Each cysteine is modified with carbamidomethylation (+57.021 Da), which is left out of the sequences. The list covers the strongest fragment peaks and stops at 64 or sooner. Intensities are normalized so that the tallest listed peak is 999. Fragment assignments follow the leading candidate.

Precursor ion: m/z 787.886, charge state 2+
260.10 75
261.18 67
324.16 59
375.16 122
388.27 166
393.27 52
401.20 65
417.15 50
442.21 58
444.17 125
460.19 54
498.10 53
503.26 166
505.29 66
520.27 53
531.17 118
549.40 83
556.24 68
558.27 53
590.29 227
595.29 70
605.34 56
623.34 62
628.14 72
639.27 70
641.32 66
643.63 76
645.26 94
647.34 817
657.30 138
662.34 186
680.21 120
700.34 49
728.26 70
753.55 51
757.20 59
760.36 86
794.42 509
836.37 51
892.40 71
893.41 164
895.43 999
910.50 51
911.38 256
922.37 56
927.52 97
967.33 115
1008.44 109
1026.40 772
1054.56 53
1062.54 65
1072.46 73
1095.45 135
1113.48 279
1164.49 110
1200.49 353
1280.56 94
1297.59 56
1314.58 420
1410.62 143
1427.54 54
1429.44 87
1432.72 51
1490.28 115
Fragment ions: 260.10 y2, 388.27 y4, 503.26 y5, 590.29 y6, 647.34 y7, 324.16 y7++, 794.42 y8, 895.43 y9, 1026.40 y10, 1113.48 y11, 1200.49 y12, 1314.58 y13, 261.18 b2, 375.16 b3, 549.40 b5, 680.21 b6, 1072.46 b10, 1008.44 y10-H2O, 1095.45 y11-H2O, 444.17 b4-H2O, 531.17 b5-H2O, 662.34 b6-H2O, 910.50 b8-H2O, 911.38 b8-NH3, 967.33 b9-H2O, 1054.56 b10-H2O, 1410.62 b14-H2O
Leading candidate: LFNSSMTFGSDGALK
Confidence: 99%
Mods: none; Elemental formula: C69H107N17O23S; Calculated mass: 1573.7446 Da; Bonds covered: 11 of 14; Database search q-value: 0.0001; Order not fixed by the main ion series: L1-F2, G12-A13, L14-K15

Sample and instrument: The biological source of the sample is Leishmania donovani. Deep proteome profiling of Leishmania donovani HU3 promastigotes used for proteogenomic re-annotation of the genome, including new protein-coding genes, N-terminal extensions and post-translational modifications. A single cultured sample was digested by different procedures (S-Trap or in-gel, trypsin or chymotrypsin) and analysed by LC-MS/MS; there are no experimental groups. Cleavage enzyme: trypsin. The measurements were made on LTQ Orbitrap Velos. Fragments were measured at unit resolution, so match them within 0.5 m/z.